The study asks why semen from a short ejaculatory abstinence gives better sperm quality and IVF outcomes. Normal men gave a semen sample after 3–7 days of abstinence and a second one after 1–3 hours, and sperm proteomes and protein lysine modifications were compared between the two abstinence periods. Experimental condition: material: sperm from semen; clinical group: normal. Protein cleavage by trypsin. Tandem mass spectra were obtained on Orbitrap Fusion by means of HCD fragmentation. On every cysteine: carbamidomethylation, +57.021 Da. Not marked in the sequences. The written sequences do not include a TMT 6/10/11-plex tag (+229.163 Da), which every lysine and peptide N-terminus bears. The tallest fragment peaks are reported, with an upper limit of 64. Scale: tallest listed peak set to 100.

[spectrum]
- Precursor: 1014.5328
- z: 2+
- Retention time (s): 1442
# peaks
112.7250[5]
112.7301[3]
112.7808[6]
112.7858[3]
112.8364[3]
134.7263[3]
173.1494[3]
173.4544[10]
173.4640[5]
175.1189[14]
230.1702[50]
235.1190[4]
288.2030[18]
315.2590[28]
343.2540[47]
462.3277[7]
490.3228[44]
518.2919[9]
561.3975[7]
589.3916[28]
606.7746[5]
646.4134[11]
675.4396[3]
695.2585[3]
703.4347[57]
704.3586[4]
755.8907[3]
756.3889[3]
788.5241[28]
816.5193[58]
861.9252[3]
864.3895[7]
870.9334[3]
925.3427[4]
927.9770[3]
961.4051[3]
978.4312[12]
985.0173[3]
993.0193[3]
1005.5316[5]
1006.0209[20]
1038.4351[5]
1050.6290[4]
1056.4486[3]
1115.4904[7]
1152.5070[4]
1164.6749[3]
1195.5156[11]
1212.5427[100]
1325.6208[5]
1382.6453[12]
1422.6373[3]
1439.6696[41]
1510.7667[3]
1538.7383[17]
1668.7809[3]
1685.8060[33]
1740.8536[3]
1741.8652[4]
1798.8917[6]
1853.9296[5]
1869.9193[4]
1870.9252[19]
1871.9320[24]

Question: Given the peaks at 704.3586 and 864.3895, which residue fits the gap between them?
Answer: Observed 160.0309, residue mass 160.0306, matched to cysteine (C) with carbamidomethylation.

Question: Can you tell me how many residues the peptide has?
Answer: Residues: 16.

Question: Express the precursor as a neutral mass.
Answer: Computed: 2027.051 Da. Method: (m/z − 1.00728) × 2.

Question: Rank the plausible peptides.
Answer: {"IFVGGIPHNCGETELR": "near certain, 99%"}

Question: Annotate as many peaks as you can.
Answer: {"y1": 175.1189, "tag ion": 230.1702, "int(PH)": 235.1190, "y2": 288.2030, "a1": 315.2590, "b1": 343.2540, "a2": 462.3277, "b2": 490.3228, "y4": 518.2919, "a3": 561.3975, "b3": 589.3916, "y10²⁺": 606.7746, "b4": 646.4134, "a5": 675.4396, "int(PHNCGE)": 695.2585, "b5": 703.4347, "y6": 704.3586, "b12²⁺": 755.8907, "b12²⁺ iso1": 756.3889, "a6": 788.5241, "b6": 816.5193, "b14-H2O²⁺": 861.9252, "y7": 864.3895, "b14²⁺": 870.9334, "y8-NH3": 961.4051, "y8": 978.4312, "p-H2O²⁺": 1005.5316, "p-NH3²⁺": 1006.0209, "b8": 1050.6290, "y9": 1115.4904, "b9": 1164.6749, "y10-NH3": 1195.5156, "y10": 1212.5427, "y11": 1325.6208, "y12": 1382.6453, "y13-NH3": 1422.6373, "y13": 1439.6696, "b12": 1510.7667, "y14": 1538.7383, "y15-NH3": 1668.7809, "y15": 1685.8060, "b14": 1740.8536, "b14 iso1": 1741.8652, "b15": 1853.9296}